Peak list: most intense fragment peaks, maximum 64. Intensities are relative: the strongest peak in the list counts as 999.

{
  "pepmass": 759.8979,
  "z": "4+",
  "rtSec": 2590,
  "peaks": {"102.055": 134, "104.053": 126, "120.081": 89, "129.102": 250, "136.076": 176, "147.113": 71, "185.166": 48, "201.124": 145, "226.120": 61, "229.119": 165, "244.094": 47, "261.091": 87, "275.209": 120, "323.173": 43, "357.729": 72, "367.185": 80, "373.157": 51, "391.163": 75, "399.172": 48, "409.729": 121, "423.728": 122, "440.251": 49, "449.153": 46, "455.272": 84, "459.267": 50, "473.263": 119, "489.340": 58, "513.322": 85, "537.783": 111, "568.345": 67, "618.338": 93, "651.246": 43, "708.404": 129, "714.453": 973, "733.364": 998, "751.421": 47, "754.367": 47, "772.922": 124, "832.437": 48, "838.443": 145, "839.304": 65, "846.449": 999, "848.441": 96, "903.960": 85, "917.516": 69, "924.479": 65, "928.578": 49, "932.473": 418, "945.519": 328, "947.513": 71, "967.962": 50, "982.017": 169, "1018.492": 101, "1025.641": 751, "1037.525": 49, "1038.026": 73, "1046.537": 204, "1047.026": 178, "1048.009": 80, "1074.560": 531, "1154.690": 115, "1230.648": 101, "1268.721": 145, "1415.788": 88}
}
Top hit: ARNIYDIVEVGMMEFNEPTIPQTIKK
Certainty: firm
Calculated monoisotopic mass: 3035.5460 Da
Precursor mass error: +5.4 ppm
Share of listed intensity explained: 87%
Bond coverage: 19 of 25
From protein: Sirohydrochlorin cobaltochelatase (cbiX, P61819)
Protein positions: 29-54
Taxon: Methanococcus maripaludis
Precursor neutral mass: 3035.562 Da
Stretches of unproven order: A1-I4, T19-I20, P21-Q22, T23-I24
Fragment ions: {"102.055": "E immonium", "104.053": "M immonium", "120.081": "F immonium", "129.102": "y1-H2O", "136.076": "Y immonium", "147.113": "y1", "201.124": "internal DI-CO", "226.120": "internal PQ", "229.119": "internal DI", "244.094": "internal NE", "261.091": "internal ME", "275.209": "y2", "357.729": "y6^2", "367.185": "b6^2", "391.163": "internal EFN", "423.728": "b7^2", "440.251": "internal TIPQ", "449.153": "internal GMME", "455.272": "b4", "473.263": "b8^2", "489.340": "y4", "513.322": "y9^2", "537.783": "b9^2", "568.345": "internal PQTIK", "618.338": "b5", "708.404": "y12^2", "714.453": "y6", "733.364": "b6", "772.922": "y13^2", "838.443": "y14^2", "846.449": "b7", "903.960": "y15^2", "928.578": "y8", "932.473": "y16^2", "945.519": "b8", "982.017": "y17^2", "1025.641": "y9", "1037.525": "y18-H2O^2", "1038.026": "y18-NH3^2", "1046.537": "y18^2", "1074.560": "b9", "1154.690": "y10", "1230.648": "b11", "1268.721": "y11", "1415.788": "y12"}

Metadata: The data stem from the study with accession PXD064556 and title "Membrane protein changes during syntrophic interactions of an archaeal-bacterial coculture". Species in the dataset: Nitratidesulfovibrio vulgaris str. Hildenborough and Methanococcus maripaludis S2. The sample: treatment: monoculture; material: whole cells; medium: CCMA medium, anaerobic, 37 °C; time: stationary phase. Protease: trypsin. Peptides were fragmented with HCD and the spectra were recorded on Orbitrap Exploris 480.